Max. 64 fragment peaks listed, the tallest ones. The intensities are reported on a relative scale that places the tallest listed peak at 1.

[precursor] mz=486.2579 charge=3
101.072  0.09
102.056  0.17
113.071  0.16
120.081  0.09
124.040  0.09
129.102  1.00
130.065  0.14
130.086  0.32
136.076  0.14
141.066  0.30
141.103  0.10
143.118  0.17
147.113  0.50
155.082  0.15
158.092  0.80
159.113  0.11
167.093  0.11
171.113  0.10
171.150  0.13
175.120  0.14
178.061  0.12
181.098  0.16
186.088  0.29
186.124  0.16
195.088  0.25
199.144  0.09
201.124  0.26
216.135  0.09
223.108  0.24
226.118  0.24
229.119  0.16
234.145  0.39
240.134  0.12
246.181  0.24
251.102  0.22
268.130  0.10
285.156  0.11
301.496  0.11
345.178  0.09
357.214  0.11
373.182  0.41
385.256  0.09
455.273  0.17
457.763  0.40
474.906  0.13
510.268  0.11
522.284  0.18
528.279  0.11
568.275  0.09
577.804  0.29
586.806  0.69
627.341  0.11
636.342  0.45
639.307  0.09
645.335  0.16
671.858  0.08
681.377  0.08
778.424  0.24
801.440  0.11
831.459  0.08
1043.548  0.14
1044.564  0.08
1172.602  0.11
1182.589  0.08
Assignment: NAVEEIRPWQSK, probability 0.99
Mods: none; Molecular formula: C64H101N19O20; Monoisotopic mass: 1455.7470 Da; Precursor error: +3.3 ppm; Share of listed intensity explained: 57%; Bond coverage: 9 of 11; Stretches of unproven order: P8-Q10
Peak labels: 147.11 y1 | 234.15 y2 | 645.34 y5 | 801.44 y6 | 457.76 y7(2+) | 522.28 y8(2+) | 1172.60 y9 | 586.81 y9(2+) | 636.34 y10(2+) | 671.86 y11(2+) | 186.09 b2 | 285.16 b3 | 129.10 y1-18 | 130.09 y1-17 | 216.14 y2-18 | 345.18 y3-17 | 577.80 y9-18(2+) | 627.34 y10-18(2+) | 268.13 b3-17 | 158.09 a2 | 143.12 int(AV-28) | 171.11 int(AV) | 201.12 int(VE-28) | 229.12 int(VE) | 528.28 int(EEIR) | 101.07 imm. Q | 102.06 imm. E

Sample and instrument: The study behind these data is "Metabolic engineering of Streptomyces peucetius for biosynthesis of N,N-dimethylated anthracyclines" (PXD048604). The sample originates from Streptomyces peucetius subsp. caesius. Cleavage enzyme: trypsin. Fragmentation by HCD; spectra measured on Q Exactive HF.